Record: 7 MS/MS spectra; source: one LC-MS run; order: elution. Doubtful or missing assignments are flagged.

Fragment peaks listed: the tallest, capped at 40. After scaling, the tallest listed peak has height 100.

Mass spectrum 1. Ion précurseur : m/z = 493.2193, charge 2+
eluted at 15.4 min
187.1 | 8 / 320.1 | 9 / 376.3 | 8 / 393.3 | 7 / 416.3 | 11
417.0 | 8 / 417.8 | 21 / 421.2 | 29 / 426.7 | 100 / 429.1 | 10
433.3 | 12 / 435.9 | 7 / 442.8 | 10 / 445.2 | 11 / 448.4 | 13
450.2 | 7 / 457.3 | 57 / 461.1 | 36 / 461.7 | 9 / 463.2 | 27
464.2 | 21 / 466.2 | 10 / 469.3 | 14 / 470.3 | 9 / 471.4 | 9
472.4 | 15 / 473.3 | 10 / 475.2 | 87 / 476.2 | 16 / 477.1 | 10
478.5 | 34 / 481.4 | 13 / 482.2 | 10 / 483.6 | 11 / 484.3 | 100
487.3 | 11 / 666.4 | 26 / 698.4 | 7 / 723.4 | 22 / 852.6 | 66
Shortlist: {"[TMT6plex]-YEGSGED": "good"}
Matched intensity: 26%
Backbone bonds with an ion: 4 of 6
From protein: Fructose-bisphosphate aldolase C (ALDOC, P09972)
Measured neutral mass: 984.424 Da
Assignments: y3+ at 320.1, b1+ at 393.3, b4+ at 666.4, b5+ at 723.4, b6+ at 852.6, precursor-H2O++ at 484.3

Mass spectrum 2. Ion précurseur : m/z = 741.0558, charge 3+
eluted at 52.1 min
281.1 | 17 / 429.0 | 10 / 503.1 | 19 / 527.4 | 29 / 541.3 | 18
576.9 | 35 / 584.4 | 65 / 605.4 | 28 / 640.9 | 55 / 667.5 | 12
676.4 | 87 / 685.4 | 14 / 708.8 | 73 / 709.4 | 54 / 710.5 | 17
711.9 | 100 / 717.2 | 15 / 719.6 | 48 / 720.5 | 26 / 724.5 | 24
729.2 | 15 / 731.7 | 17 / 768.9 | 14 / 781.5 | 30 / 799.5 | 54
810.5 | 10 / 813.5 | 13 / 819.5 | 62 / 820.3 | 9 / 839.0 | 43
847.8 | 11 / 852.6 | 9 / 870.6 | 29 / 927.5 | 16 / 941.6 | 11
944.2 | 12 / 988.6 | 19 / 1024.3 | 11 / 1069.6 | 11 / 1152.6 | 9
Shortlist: {"[TMT6plex]-ASPAGT[Formyl]AGGPGAGAAAGGTGPLAAR": "speculative"}
Measured neutral mass: 2220.146 Da
Assignments: y5+ at 527.4, y6+ at 584.4, y7+ at 685.4, y9+ at 799.5, y11+ at 941.6, y13+ at 1069.6, b7+ at 813.5, b9+ at 927.5, b11++ at 541.3, b12+ at 1152.6, b12++ at 576.9, b13++ at 605.4, b14++ at 640.9, b16++ at 711.9, b18++ at 768.9, b19++ at 819.5, b23++ at 988.6, b24++ at 1024.3, y9-H2O+ at 781.5, b19-H2O++ at 810.5, b20-H2O++ at 839.0, b22-H2O++ at 944.2, y17++ or b15++ at 676.4, y8-H2O+ or b6-H2O+ at 724.5, b8-H2O+ or y10-H2O+ at 852.6, y10+ or b8+ at 870.6

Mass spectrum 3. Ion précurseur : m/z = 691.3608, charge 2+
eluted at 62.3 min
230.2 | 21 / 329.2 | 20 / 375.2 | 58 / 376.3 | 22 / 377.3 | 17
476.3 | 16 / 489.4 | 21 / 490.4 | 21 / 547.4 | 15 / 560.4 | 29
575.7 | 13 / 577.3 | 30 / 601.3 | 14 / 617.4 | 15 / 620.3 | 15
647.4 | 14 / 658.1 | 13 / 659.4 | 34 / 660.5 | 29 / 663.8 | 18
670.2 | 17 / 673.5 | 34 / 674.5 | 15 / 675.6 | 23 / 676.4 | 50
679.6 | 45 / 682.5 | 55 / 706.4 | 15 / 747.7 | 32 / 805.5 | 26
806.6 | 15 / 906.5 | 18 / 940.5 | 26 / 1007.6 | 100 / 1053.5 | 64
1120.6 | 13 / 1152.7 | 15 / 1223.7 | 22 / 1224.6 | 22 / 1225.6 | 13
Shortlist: {"[TMT6plex]-VFAEESDLSR": "firm"}
Matched intensity: 50%
Backbone bonds with an ion: 7 of 9
From protein: General transcription factor 3C polypeptide 1 (GTF3C1, Q12789)
Measured neutral mass: 1380.707 Da
Assignments: y3+ at 375.2, y5+ at 577.3, y6+ at 706.4, y8+ at 906.5, y9+ at 1053.5, b1+ at 329.2, b2+ at 476.3, b3+ at 547.4, b4+ at 676.4, b5+ at 805.5, b7+ at 1007.6, b8+ at 1120.6, y5-NH3+ at 560.4, precursor-H2O++ at 682.5, b5+ isotope at 806.6

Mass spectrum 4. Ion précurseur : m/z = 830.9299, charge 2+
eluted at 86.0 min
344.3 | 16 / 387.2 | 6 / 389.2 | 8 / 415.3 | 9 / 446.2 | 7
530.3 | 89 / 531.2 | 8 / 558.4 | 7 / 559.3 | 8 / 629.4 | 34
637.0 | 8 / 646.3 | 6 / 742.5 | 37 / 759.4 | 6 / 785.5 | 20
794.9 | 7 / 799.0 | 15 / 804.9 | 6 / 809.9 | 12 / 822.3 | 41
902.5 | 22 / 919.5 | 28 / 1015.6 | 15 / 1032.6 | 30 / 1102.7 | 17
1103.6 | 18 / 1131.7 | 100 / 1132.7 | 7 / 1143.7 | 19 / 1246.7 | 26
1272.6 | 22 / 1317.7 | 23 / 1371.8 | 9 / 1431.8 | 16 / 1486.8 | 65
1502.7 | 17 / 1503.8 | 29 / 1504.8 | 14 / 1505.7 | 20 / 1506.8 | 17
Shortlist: {"[TMT6plex]-NADVIC[Carbamidomethyl]LQEVDR": "firm"}
Matched intensity: 73%
Backbone bonds with an ion: 11 of 11
From protein: 2',5'-phosphodiesterase 12 (PDE12, Q6L8Q7)
Measured neutral mass: 1659.845 Da
Assignments: y3+ at 389.2, y5+ at 646.3, y6+ at 759.4, y7+ at 919.5, y8+ at 1032.6, y9+ at 1131.7, y10+ at 1246.7, y11+ at 1317.7, b1+ at 344.3, b2+ at 415.3, b3+ at 530.3, b4+ at 629.4, b5+ at 742.5, b6+ at 902.5, b7+ at 1015.6, b8+ at 1143.7, b9+ at 1272.6, b10+ at 1371.8, b11+ at 1486.8, a2+ at 387.2, precursor-H2O++ at 822.3, b3+ isotope at 531.2, y9+ isotope at 1132.7

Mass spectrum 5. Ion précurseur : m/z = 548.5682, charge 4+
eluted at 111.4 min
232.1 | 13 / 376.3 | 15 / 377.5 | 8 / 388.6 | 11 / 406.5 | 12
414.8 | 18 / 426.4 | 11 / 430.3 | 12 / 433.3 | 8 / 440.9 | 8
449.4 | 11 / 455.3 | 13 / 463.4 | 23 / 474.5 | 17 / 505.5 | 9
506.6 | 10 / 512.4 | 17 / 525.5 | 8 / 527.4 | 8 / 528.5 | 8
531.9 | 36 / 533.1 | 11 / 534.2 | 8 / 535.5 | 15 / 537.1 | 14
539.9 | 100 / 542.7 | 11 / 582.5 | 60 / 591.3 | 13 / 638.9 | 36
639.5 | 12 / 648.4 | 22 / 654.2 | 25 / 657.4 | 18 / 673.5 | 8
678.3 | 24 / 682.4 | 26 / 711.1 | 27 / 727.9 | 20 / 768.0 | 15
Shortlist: {"[TMT6plex]-LSLNNGSITHLVIRPN[Deamidated]GR": "good"}
Matched intensity: 39%
Backbone bonds with an ion: 9 of 17
From protein: Serine/threonine-protein phosphatase PGAM5, mitochondrial (PGAM5, Q96HS1)
Measured neutral mass: 2190.244 Da
Assignments: y2+ at 232.1, y8++ at 463.4, y9++ at 531.9, y10++ at 582.5, y11++ at 638.9, y12++ at 682.4, y13++ at 711.1, y13+++ at 474.5, y14++ at 768.0, b2+ at 430.3, b4+ at 657.4, b3-H2O+ at 525.5

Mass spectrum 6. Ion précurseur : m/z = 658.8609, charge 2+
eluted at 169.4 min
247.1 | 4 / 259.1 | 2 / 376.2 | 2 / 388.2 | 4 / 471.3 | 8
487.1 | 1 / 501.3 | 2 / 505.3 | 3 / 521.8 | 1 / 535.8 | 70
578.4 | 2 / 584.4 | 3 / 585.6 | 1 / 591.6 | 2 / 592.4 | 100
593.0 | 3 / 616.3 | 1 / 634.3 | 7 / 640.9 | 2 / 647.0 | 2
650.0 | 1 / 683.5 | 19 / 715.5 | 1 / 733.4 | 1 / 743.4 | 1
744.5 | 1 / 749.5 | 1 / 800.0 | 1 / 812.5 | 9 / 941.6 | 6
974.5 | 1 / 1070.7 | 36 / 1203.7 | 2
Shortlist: {"[TMT6plex]-IQLVEEELD": "firm"}
Matched intensity: 32%
Backbone bonds with an ion: 6 of 8
Measured neutral mass: 1315.707 Da
Assignments: y2+ at 247.1, y3+ at 376.2, y4+ at 505.3, y5+ at 634.3, b2+ at 471.3, b3+ at 584.4, b4+ at 683.5, b5+ at 812.5, b6+ at 941.6, b7+ at 1070.7

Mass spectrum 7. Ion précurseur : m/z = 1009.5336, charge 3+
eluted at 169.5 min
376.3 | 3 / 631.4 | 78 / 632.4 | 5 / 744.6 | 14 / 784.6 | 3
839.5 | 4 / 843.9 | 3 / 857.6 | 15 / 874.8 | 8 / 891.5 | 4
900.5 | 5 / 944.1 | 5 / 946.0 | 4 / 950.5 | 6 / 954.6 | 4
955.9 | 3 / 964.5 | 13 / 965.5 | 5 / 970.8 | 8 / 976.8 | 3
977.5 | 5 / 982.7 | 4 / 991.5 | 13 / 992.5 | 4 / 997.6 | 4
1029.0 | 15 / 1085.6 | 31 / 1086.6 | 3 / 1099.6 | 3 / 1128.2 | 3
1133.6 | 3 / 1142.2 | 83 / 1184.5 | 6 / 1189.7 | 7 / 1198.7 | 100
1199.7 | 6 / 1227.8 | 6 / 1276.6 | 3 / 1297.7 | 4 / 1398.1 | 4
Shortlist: {"[TMT6plex]-N[Deamidated]GPGFHNDIDSNSTIQEILIPASK[TMT6plex]": "tentative", "[TMT6plex]-NGPGFHN[Deamidated]DIDSNSTIQEILIPASK[TMT6plex]": "speculative"}
Too few site-determining ions to place the modification firmly.
From protein: Far upstream element-binding protein 3 (FUBP3, Q96I24)
Measured neutral mass: 3025.579 Da
Assignments, assuming the first: y1+ at 376.3, y4+ at 631.4, y5+ at 744.6, y6+ at 857.6, y7+ at 970.8, y8+ at 1099.6, b7+ at 954.6, b10+ at 1297.7, b15++ at 900.5, b16++ at 964.5, b17++ at 1029.0, b18++ at 1085.6, b19++ at 1142.2, b20++ at 1198.7, b13-H2O++ at 784.6, b15-H2O++ at 891.5, b20-H2O++ at 1189.7, y4+ isotope at 632.4

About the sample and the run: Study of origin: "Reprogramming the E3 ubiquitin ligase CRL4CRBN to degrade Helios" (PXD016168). The origin of the sample is Homo sapiens. Proteins were cut into peptides with trypsin. Instrument and fragmentation method: Orbitrap Fusion Lumos, CID. MS2 resolution: low (0.5 m/z tolerance).